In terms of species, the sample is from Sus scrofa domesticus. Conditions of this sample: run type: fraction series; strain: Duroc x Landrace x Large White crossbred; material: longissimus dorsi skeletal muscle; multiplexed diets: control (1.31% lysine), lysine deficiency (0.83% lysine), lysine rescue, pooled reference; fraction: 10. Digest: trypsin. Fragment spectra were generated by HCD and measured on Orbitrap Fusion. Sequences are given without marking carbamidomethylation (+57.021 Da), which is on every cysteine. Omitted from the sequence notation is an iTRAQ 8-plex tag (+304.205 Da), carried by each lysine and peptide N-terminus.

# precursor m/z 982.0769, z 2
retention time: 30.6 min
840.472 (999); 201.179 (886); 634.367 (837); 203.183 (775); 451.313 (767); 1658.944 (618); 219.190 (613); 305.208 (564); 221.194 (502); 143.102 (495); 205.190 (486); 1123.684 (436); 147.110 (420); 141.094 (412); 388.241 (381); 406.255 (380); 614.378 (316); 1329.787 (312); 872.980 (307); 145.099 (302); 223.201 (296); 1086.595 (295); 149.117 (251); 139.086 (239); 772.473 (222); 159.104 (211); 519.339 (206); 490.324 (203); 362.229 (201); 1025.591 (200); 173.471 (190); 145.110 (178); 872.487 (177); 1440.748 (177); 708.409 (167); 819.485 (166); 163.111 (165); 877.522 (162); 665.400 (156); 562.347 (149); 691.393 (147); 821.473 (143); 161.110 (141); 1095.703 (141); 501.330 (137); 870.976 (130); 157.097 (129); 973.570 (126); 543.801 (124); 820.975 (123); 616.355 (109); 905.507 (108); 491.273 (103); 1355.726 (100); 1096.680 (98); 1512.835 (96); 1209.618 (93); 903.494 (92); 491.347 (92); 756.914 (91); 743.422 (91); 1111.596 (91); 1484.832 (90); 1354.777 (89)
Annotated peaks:
| m/z | ion |
|---|---|
| 451.313 | y1 +K |
| 614.378 | y2 +Y |
| 743.422 | y3 +E |
| 840.472 | y4 +P |
| 1329.787 | y6 +GK |
| 665.400 | y6++ |
| 406.255 | b1 +T |
| 519.339 | b2 +I |
| 634.367 | b3 +D |
| 691.393 | b4 +G |
| 1123.684 | b5 +K |
| 562.347 | b5++ |
| 1512.835 | b8 +PEY |
| 756.914 | b8++ |
| 501.330 | b2-H2O |
| 616.355 | b3-H2O |
| 491.347 | a2 |
| 973.570 | p-NH3++ |
Candidate: TIDGKPEYK
Match confidence: 0.99
Mods: only the fixed ones | Elemental formula: C68[13C]21H147N20[15N]3O25 | Precursor error: -8.2 ppm | Share of listed intensity explained: 31% | Bond coverage: 8 of 8